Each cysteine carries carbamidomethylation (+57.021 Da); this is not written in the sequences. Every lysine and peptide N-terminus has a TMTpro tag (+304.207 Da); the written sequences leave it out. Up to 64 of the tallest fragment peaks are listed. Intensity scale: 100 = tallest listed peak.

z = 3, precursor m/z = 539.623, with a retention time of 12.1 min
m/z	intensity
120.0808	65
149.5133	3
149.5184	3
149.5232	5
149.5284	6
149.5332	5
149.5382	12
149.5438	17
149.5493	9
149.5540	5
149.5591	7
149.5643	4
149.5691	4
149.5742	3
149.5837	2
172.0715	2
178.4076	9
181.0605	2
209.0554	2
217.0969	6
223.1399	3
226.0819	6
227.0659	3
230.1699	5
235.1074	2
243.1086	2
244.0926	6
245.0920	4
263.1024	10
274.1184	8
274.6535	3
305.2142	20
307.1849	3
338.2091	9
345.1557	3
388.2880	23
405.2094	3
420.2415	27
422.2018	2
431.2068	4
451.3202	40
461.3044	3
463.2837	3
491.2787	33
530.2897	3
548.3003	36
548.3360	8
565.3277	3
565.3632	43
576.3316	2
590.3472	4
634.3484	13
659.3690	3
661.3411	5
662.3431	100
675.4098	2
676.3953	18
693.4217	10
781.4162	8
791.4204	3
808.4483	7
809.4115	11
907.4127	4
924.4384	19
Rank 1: DAGNFDQNK
Est. probability: 99%
Lower-ranked matches: none close
Elemental formula: C57[13C]14H111N15[15N]4O23; Protein's organism: Homo sapiens; Observed mass: 1615.847 Da; Residues whose order the peaks leave open: none
Peak labels: imm. F = 120.0808, internal GN = 172.0715, internal FD-CO = 235.1074, internal QN = 243.1086, internal DQ = 244.0926, internal FD = 263.1024, intact tag = 305.2142, b1 = 420.2415, y1 = 451.3202, a2 = 463.2837, b2 = 491.2787, b3-H2O = 530.2897, b3 = 548.3003, y2-NH3 = 548.3360, y2 = 565.3632, a4 = 634.3484, b4 = 662.3431, y3-H2O = 675.4098, y3-NH3 = 676.3953, y3 = 693.4217, a5 = 781.4162, y4-NH3 = 791.4204, y4 = 808.4483, b5 = 809.4115, b6-NH3 = 907.4127, b6 = 924.4384

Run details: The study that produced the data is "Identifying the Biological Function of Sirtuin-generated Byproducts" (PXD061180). The sample comes from Homo sapiens. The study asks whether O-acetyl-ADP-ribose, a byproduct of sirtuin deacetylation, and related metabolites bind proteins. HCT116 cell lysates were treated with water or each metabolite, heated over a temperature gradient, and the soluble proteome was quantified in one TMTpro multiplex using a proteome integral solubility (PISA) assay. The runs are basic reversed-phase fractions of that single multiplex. HCT116 NP-40 lysates treated 30 min with 1 mM metabolite or water, heated 48-58 °C, soluble fraction pooled, SP3 trypsin/LysC digestion, TMTpro labelling, basic RP fractionation (12 fractions), nanoLC-MS/MS on Orbitrap Fusion Lumos, HCD MS2. Conditions of this sample: strain: HCT116; material: cell lysate; extract: soluble fraction after 48-58 °C heat gradient; multiplexed treatments: water control, O-acetyl-ADP-ribose, ADP-ribose, nicotinamide, NAD, AMP (1 mM each). Cleavage enzyme: trypsin. Instrument used: Orbitrap Fusion Lumos. Fragmentation used: HCD.